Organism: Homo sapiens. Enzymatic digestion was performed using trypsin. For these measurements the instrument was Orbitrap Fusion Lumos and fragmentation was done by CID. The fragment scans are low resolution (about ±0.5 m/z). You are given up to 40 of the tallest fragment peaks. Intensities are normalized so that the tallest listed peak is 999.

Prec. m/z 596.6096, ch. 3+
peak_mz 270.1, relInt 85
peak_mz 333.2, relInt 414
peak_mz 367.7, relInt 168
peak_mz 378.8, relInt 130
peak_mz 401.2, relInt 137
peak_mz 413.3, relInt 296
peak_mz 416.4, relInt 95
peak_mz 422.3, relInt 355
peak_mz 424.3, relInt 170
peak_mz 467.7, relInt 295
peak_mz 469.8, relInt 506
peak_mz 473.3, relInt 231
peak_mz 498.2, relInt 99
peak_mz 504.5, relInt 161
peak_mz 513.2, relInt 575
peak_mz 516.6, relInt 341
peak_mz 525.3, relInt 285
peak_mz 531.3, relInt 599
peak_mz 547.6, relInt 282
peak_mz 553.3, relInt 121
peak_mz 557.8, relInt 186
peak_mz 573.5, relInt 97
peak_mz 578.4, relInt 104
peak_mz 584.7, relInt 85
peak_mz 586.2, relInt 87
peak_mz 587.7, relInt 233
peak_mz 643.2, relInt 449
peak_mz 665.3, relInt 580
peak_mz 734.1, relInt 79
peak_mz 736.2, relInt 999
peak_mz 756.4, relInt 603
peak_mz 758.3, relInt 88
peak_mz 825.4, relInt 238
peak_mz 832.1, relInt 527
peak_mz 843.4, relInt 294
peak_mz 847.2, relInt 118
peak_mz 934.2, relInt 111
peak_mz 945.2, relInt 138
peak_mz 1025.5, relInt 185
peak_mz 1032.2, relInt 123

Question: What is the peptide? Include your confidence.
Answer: {"[TMT6plex]-GEIGGLSLS[Phospho]PS[Phospho]PER": "confident, 99%"}

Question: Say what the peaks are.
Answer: y3 (401.2), y5 (665.3), y5^2 (333.2), y6 (832.1), y7 (945.2), y7^2 (473.3), y8 (1032.2), y8^2 (516.6), y9^2 (573.5), b4 (586.2), b5 (643.2), b6 (756.4), b6^2 (378.8), b7 (843.4), b7^2 (422.3), y6-H3PO4 (734.1), y6-H3PO4^2 (367.7), y7-H3PO4 (847.2), y7-H3PO4^2 (424.3), y8-H3PO4^2 (467.7), b7-H2O^2 (413.3), b8-H2O^2 (469.8), b9-H3PO4 (1025.5), b9-H3PO4^2 (513.2), b13-H3PO4^2 (758.3)